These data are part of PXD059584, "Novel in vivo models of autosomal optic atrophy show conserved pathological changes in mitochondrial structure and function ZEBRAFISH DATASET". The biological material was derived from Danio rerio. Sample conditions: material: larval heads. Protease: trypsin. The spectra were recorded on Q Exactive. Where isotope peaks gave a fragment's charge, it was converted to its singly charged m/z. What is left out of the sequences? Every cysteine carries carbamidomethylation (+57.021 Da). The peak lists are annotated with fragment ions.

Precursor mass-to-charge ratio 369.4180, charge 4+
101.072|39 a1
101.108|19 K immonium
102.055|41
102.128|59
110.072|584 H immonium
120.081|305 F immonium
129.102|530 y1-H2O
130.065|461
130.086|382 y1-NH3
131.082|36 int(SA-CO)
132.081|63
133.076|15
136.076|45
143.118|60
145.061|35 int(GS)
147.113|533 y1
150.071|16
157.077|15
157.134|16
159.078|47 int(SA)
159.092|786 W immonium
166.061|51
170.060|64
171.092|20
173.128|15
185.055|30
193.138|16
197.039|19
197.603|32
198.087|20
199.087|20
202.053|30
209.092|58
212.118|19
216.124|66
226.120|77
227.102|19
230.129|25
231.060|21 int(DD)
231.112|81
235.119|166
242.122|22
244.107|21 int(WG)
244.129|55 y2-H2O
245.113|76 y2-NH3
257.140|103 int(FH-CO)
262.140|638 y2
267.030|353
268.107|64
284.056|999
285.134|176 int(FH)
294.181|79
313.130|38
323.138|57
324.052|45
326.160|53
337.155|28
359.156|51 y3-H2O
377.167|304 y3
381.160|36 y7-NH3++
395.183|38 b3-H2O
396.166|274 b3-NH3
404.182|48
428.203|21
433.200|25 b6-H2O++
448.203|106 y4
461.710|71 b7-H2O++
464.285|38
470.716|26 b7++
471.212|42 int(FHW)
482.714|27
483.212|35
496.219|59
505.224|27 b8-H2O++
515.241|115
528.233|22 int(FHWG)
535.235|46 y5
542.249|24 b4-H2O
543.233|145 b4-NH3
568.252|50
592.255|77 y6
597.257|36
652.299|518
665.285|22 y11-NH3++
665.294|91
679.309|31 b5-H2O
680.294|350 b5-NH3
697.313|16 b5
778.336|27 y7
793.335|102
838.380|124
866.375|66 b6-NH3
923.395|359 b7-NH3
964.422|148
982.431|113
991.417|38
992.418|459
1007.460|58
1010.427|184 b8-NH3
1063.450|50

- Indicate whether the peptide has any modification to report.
  No, none to report.

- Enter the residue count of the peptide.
  12 amino acid residues.

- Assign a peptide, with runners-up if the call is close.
  QFHFHWGSADDK
Estimated confidence: 0.99